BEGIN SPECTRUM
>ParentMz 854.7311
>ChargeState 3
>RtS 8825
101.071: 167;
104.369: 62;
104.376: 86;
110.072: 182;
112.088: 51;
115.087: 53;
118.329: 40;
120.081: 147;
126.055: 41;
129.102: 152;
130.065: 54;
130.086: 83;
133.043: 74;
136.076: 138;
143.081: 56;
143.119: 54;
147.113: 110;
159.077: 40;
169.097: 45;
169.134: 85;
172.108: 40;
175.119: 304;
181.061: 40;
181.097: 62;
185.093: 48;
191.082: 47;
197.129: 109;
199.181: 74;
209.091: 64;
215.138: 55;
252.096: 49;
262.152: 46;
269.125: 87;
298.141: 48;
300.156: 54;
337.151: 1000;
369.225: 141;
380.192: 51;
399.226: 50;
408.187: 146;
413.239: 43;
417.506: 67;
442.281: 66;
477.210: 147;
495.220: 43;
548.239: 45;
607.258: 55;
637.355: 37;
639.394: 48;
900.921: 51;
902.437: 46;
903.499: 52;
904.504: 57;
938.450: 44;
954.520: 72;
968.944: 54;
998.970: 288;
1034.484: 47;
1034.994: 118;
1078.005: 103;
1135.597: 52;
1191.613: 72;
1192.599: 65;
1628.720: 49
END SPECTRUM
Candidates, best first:
  [Gln->pyro-Glu]-QPQASAPVAEQGC[Carbamidomethyl]WDATQERPPR	probable, 90%
Formula: C108H164N34O37S
Error: -0.1 ppm
Intensity explained: 53%
Protein: N-acetyltransferase YedL (L490_4259, A0ABR4RIH7)
Residues: 166-188
Protein's organism: Bordetella bronchiseptica
Fragment matches: 101.07: imm. Q, 112.09: imm. R-NH3, 133.04: imm. C(cam), 159.08: internal AS, 169.10: internal AP, 169.13: internal PV-CO, 175.12: y1, 181.10: a2, 191.08: b2-H2O, 197.13: internal PV, 209.09: b2, 300.16: internal VAE, 337.15: b3, 369.23: y3, 380.19: a4, 408.19: b4, 477.21: b5-H2O, 495.22: b5, 954.52: y8, 998.97: y17^2, 1034.48: y18^2, 1078.01: y19^2

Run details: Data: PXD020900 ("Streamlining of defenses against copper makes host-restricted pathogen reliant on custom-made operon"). The material is from Bordetella bronchiseptica. Recorded for this sample: material: cells; medium: Stainer-Scholte medium. Digested with trypsin. Mass spectrometer used: Q Exactive.